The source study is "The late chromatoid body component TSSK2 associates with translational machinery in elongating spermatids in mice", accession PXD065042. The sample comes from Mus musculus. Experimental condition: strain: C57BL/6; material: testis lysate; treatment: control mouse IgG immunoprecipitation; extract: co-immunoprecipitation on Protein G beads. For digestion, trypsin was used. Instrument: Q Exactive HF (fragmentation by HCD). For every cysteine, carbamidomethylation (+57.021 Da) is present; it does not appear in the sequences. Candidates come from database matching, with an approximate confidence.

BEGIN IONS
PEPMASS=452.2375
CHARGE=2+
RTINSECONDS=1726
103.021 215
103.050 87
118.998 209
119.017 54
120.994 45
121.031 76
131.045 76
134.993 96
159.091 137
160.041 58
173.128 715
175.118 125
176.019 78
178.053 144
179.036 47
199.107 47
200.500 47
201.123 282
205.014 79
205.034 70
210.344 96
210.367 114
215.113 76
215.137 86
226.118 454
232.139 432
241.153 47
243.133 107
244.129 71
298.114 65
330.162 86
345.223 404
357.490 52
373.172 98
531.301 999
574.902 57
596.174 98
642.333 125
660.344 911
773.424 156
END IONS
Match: [Carbamyl]-SLEWIGR
Conf.: good
Modifications: carbamylation on the N-terminus
Precursor mass error: -0.6 ppm
Matched intensity: 60%
Cleavages seen: 6 of 6
Stretches of unproven order: none
Matched peaks: a1 (103.050); b1 (131.045); immonium W (159.091); y1 (175.118); y2-NH3 (215.113); internal-LE-CO (215.137); b2-H2O (226.118); y2 (232.139); internal-LE (243.133); b2 (244.129); y3 (345.223); b3 (373.172); y4 (531.301); y5-H2O (642.333); y5 (660.344); y6 (773.424)